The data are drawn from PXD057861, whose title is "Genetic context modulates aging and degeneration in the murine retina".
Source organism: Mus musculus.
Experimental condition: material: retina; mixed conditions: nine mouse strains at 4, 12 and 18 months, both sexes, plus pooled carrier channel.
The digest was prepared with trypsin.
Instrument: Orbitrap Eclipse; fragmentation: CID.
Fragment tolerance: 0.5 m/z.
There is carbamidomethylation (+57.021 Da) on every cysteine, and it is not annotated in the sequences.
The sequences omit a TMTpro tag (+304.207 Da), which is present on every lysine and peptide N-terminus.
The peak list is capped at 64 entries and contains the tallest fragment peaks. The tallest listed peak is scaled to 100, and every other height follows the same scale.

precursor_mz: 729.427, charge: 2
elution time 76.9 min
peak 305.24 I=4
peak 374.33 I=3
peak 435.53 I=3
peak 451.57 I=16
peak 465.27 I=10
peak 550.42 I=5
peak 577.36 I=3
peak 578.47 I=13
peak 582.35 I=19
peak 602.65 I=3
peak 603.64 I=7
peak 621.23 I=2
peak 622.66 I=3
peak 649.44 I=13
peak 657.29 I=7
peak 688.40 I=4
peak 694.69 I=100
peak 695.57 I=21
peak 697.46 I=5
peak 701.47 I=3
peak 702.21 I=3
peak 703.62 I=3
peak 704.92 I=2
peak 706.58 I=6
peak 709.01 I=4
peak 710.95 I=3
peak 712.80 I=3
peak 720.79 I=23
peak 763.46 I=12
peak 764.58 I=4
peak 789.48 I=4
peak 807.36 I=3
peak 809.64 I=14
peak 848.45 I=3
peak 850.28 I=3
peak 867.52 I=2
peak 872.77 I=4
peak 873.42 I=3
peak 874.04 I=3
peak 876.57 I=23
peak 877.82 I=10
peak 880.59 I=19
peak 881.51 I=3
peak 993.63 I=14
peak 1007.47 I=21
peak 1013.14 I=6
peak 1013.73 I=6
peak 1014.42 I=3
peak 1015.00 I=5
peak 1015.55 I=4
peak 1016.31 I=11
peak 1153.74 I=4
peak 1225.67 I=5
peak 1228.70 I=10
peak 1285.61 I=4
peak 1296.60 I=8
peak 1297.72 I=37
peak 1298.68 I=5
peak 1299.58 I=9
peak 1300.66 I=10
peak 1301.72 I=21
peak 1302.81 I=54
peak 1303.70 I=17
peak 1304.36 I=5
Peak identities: y(1) +K 451.57, y(2) +M 582.35, y(4) +NI 809.64, y(5) +A 880.59, y(6) +I 993.63, b(1) +C 465.27, b(2) +I 578.47, b(3) +A 649.44, b(4) +N 763.46, b(5) +I 876.57, b(6) +M 1007.47, a(2) 550.42, parent-H2O++ 720.79, b(4) M+1 764.58, y(5) M+1 881.51
Sequence: CIANIMK
Est. probability: 99%
Chemical formula: C51[13C]14H114N12[15N]4O16S2
Calculated mass: 1456.8391 Da
Intensity explained: 32%
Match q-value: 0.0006
Precursor neutral mass: 1456.839 Da
Residues whose order the peaks leave open: none